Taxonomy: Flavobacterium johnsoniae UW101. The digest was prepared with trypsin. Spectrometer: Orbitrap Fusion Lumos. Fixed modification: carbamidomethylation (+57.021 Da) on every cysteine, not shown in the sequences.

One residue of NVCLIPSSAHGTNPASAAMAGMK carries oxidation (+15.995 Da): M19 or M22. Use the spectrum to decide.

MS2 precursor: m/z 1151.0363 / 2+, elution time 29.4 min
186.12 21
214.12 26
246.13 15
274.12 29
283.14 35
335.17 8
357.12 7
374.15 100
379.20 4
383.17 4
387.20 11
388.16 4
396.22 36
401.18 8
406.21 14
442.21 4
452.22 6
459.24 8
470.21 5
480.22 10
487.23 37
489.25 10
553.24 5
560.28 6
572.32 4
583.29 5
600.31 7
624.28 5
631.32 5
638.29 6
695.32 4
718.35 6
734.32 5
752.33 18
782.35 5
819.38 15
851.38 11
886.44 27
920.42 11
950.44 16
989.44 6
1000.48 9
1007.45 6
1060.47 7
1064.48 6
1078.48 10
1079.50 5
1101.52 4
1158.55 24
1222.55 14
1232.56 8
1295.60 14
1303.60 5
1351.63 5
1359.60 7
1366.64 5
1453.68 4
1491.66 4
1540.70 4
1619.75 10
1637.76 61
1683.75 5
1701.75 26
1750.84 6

NVCLIPSSAHGTNPASAAM[+15.9949]AGMK, with M19 as the site. What is seen for y3 at 335.17 and y4 at 406.21 fits M19 and does not fit M22.

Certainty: firm
Annotation: 374.15 b3, 1637.76 y18-CH4SO, 487.23 b4, 283.14 internal NPA, 274.12 internal CL, 886.44 y10-CH4SO, 1701.75 y18, 214.12 b2, 1158.55 y13-CH4SO, 186.12 a2, 950.44 y10, 246.13 internal CL-CO, 819.38 y18-CH4SO 2+, 1295.60 y14-CH4SO, 406.21 y4, 1222.55 y13, 851.38 y18 2+, 387.20 internal CLI, 480.22 internal PSSAH, 489.25 y5-CH4SO, 1000.48 y11-CH4SO, 335.17 y3, 459.24 a4, 1359.60 y14, 600.31 b5, 357.12 b3-NH3, 560.28 y6-CH4SO, 718.35 y8-CH4SO, 1064.48 y11, 1750.84 y19-CH4SO, 553.24 y5, 1351.63 b13, 624.28 y6, 631.32 y7-CH4SO, 782.35 y8, 1366.64 y15-CH4SO, 1683.75 y18-H2O, 470.21 b4-NH3, 583.29 b5-NH3, 1101.52 y12-CH4SO, 695.32 y7, 1453.68 y16-CH4SO, 1540.70 y17-CH4SO, 572.32 a5